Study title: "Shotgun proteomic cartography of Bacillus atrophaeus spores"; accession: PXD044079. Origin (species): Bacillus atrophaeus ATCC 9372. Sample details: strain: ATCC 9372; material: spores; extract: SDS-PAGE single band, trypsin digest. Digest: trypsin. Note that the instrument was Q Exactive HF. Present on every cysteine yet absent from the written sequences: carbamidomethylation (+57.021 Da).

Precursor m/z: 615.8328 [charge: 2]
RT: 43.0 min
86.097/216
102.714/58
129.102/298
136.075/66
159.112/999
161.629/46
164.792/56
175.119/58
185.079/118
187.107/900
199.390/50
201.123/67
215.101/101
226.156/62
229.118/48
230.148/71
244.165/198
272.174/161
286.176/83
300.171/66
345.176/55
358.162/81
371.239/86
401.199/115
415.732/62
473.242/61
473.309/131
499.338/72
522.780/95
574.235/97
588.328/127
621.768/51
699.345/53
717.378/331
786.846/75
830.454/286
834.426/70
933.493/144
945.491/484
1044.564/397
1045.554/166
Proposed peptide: SVVDIEDTKPK
Confidence in the match: secure, 99%
Modifications: none | Molecular formula: C53H91N13O20 | Theoretical neutral mass: 1229.6503 Da | Precursor mass error: +0.6 ppm | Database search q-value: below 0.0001 | Protein's organism: Bacillus atrophaeus | Precursor neutral mass: 1229.651 Da | Order taken from the database: S1-V2, T8-K9, P10-K11
Interpreted peaks: 86.097 [L/I immonium], 129.102 [y1-H2O], 159.112 [a2], 187.107 [b2], 201.123 [int DI-CO], 215.101 [int VD], 226.156 [y2-H2O], 229.118 [int DI], 230.148 [int TK], 244.165 [y2], 286.176 [b3], 345.176 [int DTK], 358.162 [int DIE], 401.199 [b4], 415.732 [y7^2], 473.242 [y8^2], 473.309 [y4], 522.780 [y9^2], 588.328 [y5], 717.378 [y6], 830.454 [y7], 945.491 [y8], 1044.564 [y9]